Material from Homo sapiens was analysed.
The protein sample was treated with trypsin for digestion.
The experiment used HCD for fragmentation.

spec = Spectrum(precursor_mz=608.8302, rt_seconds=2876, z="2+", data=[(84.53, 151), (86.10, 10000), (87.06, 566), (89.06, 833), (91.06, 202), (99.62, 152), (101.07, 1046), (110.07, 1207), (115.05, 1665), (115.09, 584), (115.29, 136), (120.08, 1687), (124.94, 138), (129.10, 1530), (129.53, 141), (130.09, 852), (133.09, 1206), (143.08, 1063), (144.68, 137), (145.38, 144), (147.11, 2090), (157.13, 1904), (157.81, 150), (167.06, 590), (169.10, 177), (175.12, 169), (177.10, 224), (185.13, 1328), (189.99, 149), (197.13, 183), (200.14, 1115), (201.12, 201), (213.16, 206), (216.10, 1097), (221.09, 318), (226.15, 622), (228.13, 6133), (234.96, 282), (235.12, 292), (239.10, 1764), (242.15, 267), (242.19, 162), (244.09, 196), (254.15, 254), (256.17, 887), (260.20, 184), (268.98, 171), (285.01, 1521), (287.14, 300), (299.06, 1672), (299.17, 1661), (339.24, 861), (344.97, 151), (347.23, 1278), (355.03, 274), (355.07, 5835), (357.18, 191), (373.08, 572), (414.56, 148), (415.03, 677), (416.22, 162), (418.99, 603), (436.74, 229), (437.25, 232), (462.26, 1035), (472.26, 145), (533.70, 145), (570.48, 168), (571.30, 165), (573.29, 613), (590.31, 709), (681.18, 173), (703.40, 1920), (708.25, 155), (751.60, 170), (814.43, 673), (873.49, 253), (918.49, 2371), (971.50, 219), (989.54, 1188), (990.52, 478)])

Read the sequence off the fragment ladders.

Neutral mass 1215.646 Da (precursor m/z 608.8302, 2+).

Reading from the C-terminal end, the y series starts at water plus a proton (19.018):
y1 147.11: +128.09 = K
y2 260.20: +113.09 = L/I
y3 347.23: +87.03 = S
y4 462.26: +115.03 = D
y5 590.31: +128.05 = Q
y6 703.40: +113.09 = L/I
y8 918.49: +215.09 = maybe N + T, or Q + S; order not shown
y9 989.54: +71.05 = A
Intact peptide (MH+) less the final y ion: 227.11 = maybe L/I + N, or Q + V; order not shown

b series (read from the N-terminus; start 1.007, a proton):
b 115.05: +114.04 = a gap consistent with N, or G + G
b 228.13: +113.08 = L/I
b 299.17: +71.04 = A

Reading, N- to C-terminus: [114.04 Da]LA[215.09 Da]LQDSLK (unresolved stretches are given as masses). Mass does not tell L from I, so L stands for either.

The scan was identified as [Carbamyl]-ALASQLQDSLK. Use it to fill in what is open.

[Carbamyl]-A accounts for the 114.04 gap (calc. 114.043).
SQ accounts for the 215.09 gap (calc. 215.091).
The peptide's calculated mass is 1215.646 Da.

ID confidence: 0.99
Assigned peaks:
- Imm-L/I, 86.10
- b2, 228.13
- y8, 918.49
- y1, 147.11
- y6, 703.40
- int. LA-CO, 157.13
- b1, 115.05
- b3, 299.17
- y1-H2O, 129.10
- int. LA, 185.13
- y3, 347.23
- y9, 989.54
- a2, 200.14
- int. SQ, 216.10
- Imm-Q, 101.07
- y4, 462.26
- y1-NH3, 130.09
- y5, 590.31
- y7-NH3, 814.43
- y5-NH3, 573.29
- a1, 87.06
- int. ASQ, 287.14
- int. QL, 242.15
- y9-H2O, 971.50
- int. SL, 201.12
- int. QD, 244.09
- int. LQD, 357.18
- y2, 260.20
- y2-H2O, 242.19